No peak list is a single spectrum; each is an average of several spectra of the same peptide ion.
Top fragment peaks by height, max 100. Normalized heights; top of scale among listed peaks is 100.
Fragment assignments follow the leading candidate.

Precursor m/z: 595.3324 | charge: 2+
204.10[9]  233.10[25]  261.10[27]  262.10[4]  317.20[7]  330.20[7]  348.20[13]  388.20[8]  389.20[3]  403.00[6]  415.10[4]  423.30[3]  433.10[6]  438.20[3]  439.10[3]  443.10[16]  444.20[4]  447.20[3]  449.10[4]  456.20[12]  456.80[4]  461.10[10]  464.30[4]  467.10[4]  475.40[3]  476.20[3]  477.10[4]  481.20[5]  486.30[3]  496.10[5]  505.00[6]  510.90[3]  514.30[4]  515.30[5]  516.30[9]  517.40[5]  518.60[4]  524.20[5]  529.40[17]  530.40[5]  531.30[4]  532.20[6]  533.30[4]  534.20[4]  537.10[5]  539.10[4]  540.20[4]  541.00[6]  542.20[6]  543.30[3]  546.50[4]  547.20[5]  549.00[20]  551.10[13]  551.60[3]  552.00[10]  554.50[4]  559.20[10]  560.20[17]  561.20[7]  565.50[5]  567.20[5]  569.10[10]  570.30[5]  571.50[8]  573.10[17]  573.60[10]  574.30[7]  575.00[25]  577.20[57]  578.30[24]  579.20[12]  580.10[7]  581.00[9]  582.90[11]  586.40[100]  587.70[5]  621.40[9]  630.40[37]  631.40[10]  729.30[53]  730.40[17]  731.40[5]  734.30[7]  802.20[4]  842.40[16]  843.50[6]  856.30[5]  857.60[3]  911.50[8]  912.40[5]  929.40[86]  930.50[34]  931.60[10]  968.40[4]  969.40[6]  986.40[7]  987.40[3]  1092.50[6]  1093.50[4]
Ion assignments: y2 +GK at 204.10; y3 +L at 317.20; y4 +A at 388.20; y5 +Q at 516.30; y6 +N at 630.40; y7 +V at 729.30; y8 +I at 842.40; y9 +S at 929.40; y10 +Y at 1092.50; b2 +PY at 261.10; b3 +S at 348.20; b4 +I at 461.10; b5 +V at 560.20; b9 at 986.40; y9-H2O at 911.50; y9-H2O++ at 456.20; b4-H2O at 443.10; b8-NH3 at 856.30; b9-H2O at 968.40; b9-NH3 at 969.40; a2 at 233.10; a4 at 433.10; a5 at 532.20; precursor-H2O++ at 586.40; y4 M+1 at 389.20; b4-H2O M+1 at 444.20; b5 M+1 at 561.20; y6 M+1 at 631.40; y7 M+1 at 730.40; y8 M+1 at 843.50; y9 M+1 at 930.50; b9 M+1 at 987.40; y10 M+1 at 1093.50
Assignment: PYSIVNQALGK
Match confidence: 0.99
Mods: none; Chemical formula: C54H88N14O16; Theoretical neutral mass: 1188.6503 Da; From protein: DNA-directed RNA polymerase subunit beta' (rpoC, P0A8T7); Order not shown by the fragments: G10-K11

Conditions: The sample originates from Escherichia coli. Frag. method: CID. The fragment scans are low resolution (about ±0.5 m/z).